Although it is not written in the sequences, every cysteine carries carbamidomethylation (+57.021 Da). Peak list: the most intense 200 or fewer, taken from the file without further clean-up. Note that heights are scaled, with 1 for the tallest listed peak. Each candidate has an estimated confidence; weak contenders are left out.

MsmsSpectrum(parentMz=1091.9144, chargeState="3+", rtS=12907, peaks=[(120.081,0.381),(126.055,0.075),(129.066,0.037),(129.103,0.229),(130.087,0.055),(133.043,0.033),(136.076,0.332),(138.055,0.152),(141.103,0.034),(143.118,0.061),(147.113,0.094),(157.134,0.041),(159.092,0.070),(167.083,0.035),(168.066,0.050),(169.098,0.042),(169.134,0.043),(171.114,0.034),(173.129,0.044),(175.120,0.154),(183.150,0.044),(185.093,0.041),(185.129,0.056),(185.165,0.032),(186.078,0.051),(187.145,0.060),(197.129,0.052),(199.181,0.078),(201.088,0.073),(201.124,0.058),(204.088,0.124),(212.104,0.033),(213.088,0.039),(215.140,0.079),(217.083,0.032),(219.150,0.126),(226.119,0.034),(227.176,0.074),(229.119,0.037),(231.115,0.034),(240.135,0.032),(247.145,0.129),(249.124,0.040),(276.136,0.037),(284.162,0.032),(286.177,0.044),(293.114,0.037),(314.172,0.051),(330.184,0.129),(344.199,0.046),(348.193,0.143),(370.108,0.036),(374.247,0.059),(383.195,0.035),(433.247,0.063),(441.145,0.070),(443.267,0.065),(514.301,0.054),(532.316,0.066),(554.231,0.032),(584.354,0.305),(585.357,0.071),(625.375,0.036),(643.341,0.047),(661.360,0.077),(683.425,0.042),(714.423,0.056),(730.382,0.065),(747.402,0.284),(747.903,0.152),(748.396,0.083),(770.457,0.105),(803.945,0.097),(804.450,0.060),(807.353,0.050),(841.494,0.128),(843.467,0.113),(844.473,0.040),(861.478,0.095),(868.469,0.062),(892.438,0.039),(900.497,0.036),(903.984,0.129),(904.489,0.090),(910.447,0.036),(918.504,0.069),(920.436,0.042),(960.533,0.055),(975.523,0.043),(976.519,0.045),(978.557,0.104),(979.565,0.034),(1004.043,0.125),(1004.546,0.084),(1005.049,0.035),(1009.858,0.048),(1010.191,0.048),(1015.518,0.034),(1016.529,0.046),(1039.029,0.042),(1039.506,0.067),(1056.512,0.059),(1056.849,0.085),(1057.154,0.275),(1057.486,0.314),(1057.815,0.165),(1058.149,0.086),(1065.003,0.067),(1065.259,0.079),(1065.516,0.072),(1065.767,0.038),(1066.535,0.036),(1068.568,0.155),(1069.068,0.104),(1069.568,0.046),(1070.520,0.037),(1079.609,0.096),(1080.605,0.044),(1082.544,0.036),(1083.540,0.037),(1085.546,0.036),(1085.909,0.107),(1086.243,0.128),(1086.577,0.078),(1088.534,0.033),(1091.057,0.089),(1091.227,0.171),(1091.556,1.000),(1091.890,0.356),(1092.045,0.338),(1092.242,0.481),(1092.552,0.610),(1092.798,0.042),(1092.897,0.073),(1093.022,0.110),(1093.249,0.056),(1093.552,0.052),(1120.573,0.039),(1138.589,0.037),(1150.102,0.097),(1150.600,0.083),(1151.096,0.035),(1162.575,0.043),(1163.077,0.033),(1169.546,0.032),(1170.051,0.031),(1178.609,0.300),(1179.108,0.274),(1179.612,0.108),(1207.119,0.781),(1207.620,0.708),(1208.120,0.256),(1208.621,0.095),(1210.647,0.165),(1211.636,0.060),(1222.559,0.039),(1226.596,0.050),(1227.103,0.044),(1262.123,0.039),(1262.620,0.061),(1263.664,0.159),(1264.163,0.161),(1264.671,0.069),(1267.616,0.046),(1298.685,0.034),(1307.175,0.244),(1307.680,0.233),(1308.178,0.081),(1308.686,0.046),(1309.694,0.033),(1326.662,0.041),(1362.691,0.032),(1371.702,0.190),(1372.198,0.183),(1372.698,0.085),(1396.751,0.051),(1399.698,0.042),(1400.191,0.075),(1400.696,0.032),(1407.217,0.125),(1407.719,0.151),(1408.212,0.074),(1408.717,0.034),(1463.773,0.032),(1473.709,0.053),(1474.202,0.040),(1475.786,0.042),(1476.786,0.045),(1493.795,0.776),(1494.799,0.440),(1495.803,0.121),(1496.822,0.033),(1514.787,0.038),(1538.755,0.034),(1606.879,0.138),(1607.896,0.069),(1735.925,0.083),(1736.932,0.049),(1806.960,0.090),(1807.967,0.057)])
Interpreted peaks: 175.120 (y1), 584.354 (y5), 683.425 (y6), 770.457 (y7), 841.494 (y8), 978.557 (y9), 1079.609 (y10), 1210.647 (y11), 1396.751 (y13), 1493.795 (y14), 747.402 (y14(2+)), 1606.879 (y15), 803.945 (y15(2+)), 1735.925 (y16), 868.469 (y16(2+)), 1806.960 (y17), 903.984 (y17(2+)), 960.533 (y18(2+)), 1004.043 (y19(2+)), 1068.568 (y20(2+)), 1150.102 (y21(2+)), 1178.609 (y22(2+)), 1207.119 (y23(2+)), 1263.664 (y24(2+)), 1307.175 (y25(2+)), 1371.702 (y26(2+)), 1407.217 (y27(2+)), 1463.773 (y28(2+)), 1009.858 (y29(3+)), 247.145 (b2), 348.193 (b3), 532.316 (b5), 661.360 (b6), 861.478 (b8), 918.504 (b9), 975.523 (b10), 1138.589 (b11), 1267.616 (b12), 1475.786 (y14-H2O), 1476.786 (y14-NH3), 1362.691 (y26-H2O(2+)), 330.184 (b3-H2O), 443.267 (b4-H2O), 514.301 (b5-H2O), 643.341 (b6-H2O), 730.382 (b7-H2O), 843.467 (b8-H2O), 900.497 (b9-H2O), 1120.573 (b11-H2O), 219.150 (a2), 1085.909 (parent-H2O(3+)), 141.103 (internal PA-CO), 143.118 (internal LG-CO), 157.134 (internal LA-CO), 167.083 (internal PS-H2O), 169.098 (internal PA), 169.134 (internal VP-CO), 171.114 (internal LG), 173.129 (internal SL-CO), 185.093 (internal PS), 185.129 (internal LA), 187.145 (internal TL-CO), 197.129 (internal VP), 201.088 (internal AE), 201.124 (internal SL), 215.140 (internal TL), 217.083 (internal ES), 231.115 (internal FT-H2O), 249.124 (internal FT), 284.162 (internal PSV), 286.177 (internal TLA), 293.114 (internal YE), 314.172 (internal LAE), 433.247 (internal FTLA), 120.081 (Imm-F), 136.076 (Imm-Y), 585.357 (y5 isotope), 747.903 (y14(2+) isotope), 804.450 (y15(2+) isotope), 844.473 (b8-H2O isotope), 904.489 (y17(2+) isotope), 976.519 (b10 isotope), 979.565 (y9 isotope), 1004.546 (y19(2+) isotope), 1005.049 (y19(2+) 2nd isotope), 1010.191 (y29(3+) isotope), 1069.068 (y20(2+) isotope), 1069.568 (y20(2+) 2nd isotope), 1080.605 (y10 isotope), 1086.243 (parent-H2O(3+) isotope), 1086.577 (parent-H2O(3+) 2nd isotope), 1150.600 (y21(2+) isotope), 1151.096 (y21(2+) 2nd isotope), 1179.108 (y22(2+) isotope), 1179.612 (y22(2+) 2nd isotope), 1207.620 (y23(2+) isotope), 1208.120 (y23(2+) 2nd isotope), 1208.621 (y23(2+) 3rd isotope), 1264.163 (y24(2+) isotope), 1264.671 (y24(2+) 2nd isotope), 1307.680 (y25(2+) isotope), 1308.178 (y25(2+) 2nd isotope), 1308.686 (y25(2+) 3rd isotope), 1372.198 (y26(2+) isotope), 1372.698 (y26(2+) 2nd isotope), 1407.719 (y27(2+) isotope), 1408.212 (y27(2+) 2nd isotope), 1408.717 (y27(2+) 3rd isotope), 1494.799 (y14 isotope), 1495.803 (y14 2nd isotope), 1607.896 (y15 isotope), 1736.932 (y16 isotope), 1807.967 (y17 isotope)
Best candidate: VFTLAESLGGYESLAELPSVMTHASVPALQR (0.99)
Formula: C146H233N37O46S; Calculated monoisotopic mass: 3272.6751 Da; Mass error: +14.1 ppm; Explained intensity: 62%; Bond coverage: 25 of 30; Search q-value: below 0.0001; Species: Bombyx mori; Stretches of unproven order: V1-F2, S19-V20, P27-Q30

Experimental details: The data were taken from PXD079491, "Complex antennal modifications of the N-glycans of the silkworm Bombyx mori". The biological source of the sample is Bombyx mori. Experimental condition: extract: HILIC glycopeptide enrichment, trypsin in-solution digest. The proteins were cleaved with trypsin. The spectra come from Q Exactive HF, and fragmentation was by HCD.